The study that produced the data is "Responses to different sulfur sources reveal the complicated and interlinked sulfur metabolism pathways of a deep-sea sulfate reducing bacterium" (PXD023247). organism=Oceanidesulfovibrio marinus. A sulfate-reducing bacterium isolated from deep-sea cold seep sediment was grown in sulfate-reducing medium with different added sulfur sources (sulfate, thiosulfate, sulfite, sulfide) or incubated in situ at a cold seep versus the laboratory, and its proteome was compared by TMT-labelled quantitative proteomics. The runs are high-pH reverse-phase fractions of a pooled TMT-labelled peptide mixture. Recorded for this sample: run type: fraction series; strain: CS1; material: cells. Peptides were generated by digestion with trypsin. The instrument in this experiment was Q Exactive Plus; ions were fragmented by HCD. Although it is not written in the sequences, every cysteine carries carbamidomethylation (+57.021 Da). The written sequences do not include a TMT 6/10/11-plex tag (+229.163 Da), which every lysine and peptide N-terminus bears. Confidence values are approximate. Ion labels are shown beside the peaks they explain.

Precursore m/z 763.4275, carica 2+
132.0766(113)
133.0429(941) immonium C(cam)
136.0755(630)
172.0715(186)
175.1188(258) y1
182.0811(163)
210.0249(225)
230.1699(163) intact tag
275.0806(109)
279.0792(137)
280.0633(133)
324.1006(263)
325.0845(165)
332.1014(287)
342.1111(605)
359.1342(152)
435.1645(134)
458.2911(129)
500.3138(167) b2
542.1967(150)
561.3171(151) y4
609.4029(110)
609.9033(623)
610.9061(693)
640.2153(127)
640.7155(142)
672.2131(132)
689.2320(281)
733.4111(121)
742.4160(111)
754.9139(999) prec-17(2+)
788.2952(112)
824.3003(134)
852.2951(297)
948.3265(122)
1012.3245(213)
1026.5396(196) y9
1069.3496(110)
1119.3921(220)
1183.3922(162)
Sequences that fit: {"NRPAPAELCIR": 0.90}
Formula: C62[13C]4H113N20[15N]O18S
Precursor error: +0.4 ppm
Cleavages seen: 3 of 10
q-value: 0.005
Measured neutral mass: 1524.840 Da
Order not fixed by the main ion series: N1-R2, P3-E7, L8-I10